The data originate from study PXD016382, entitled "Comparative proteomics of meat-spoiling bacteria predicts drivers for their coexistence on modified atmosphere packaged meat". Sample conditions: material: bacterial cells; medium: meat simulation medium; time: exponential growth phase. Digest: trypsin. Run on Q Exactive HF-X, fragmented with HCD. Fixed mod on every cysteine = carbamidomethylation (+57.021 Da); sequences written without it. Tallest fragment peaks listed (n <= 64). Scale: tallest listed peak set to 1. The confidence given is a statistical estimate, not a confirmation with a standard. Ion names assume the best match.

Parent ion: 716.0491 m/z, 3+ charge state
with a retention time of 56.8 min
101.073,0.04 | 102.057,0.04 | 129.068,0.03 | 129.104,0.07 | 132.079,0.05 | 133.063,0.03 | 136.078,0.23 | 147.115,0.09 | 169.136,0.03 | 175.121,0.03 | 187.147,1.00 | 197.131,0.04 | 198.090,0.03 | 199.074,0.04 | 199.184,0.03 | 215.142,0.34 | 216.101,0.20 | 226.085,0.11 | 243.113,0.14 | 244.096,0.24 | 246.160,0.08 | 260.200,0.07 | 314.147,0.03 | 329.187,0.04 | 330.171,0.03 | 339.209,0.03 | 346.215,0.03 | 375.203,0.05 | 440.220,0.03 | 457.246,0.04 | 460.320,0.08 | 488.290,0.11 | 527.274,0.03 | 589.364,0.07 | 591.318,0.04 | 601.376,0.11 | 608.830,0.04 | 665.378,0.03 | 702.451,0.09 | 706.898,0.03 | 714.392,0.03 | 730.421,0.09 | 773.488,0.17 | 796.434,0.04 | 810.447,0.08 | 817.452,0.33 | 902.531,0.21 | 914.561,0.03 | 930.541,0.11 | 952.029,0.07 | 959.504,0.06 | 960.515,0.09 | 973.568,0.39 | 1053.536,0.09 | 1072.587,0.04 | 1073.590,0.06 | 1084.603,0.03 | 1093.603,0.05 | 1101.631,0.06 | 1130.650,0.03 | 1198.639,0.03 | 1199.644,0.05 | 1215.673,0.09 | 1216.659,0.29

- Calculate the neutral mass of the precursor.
  Subtract 1.00728 from the m/z and multiply the result by 3: 2145.125 Da.

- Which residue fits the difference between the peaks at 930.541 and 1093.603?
  Observed 163.062, residue mass 163.063, matched to tyrosine (Y).

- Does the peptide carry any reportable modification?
  No, there is none to report.

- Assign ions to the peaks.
  - y7, 817.45
- b2, 244.10
- immonium Y, 136.08
- a2, 216.10
- y4, 488.29
- y5, 601.38
- y8, 930.54
- b2-H2O, 226.09
- y6, 730.42
- b9, 1053.54
- y2, 246.16
- y16^2+, 952.03
- y9, 1093.60
- y3, 375.20
- immonium Q, 101.07
- b7, 796.43
- immonium E, 102.06
- b4, 440.22
- b9^2+, 527.27
- y1, 175.12
- int LSE, 330.17

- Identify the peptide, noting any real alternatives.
  - NEPVKIDEQYLSEIIEAR	0.99
Probably mixed in: TLNQAEALESILK/2 at m/z 715.41, with y1 147.12, b2 215.14, y2 260.20, b3 329.19, b4 457.25, y4 460.32, y5 589.36, y6 702.45, y7 773.49, y8 902.53, y9 973.57, y10 1101.63, y11 1215.67